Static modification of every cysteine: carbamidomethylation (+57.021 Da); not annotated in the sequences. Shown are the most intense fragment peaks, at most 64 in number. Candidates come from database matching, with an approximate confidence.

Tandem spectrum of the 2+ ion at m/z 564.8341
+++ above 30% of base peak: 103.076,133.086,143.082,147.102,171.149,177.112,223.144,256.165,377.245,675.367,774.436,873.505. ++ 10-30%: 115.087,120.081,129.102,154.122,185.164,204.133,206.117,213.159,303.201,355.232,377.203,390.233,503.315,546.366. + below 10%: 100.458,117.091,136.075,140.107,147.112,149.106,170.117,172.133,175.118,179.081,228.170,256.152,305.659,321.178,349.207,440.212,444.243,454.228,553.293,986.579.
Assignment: (carb)-VIVVGDLSVGK - 85%
Mods: carbamylation on the N-terminus
Chemical formula: C50H89N13O16
Theoretical neutral mass: 1127.6550 Da
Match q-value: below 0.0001
Neutral mass: 1127.654 Da
Residues the ladder does not order: G5-D6
Identified fragments:
b2	256.165
y8	774.436
y7	675.367
b1	143.082
y9	873.505
a1	115.087
b3	355.232
y4	390.233
y2	204.133
int IV-CO	185.164
y5	503.315
int IV	213.159
y3	303.201
y1-H2O	129.102
y10	986.579
y1	147.112
a2	228.170

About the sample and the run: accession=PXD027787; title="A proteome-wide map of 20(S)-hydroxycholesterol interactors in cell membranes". Organism of origin: Mus musculus. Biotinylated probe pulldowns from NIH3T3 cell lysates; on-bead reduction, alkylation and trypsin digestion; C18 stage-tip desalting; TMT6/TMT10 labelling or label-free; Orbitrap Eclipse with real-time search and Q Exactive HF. Digestion: trypsin. The experiment used HCD for fragmentation.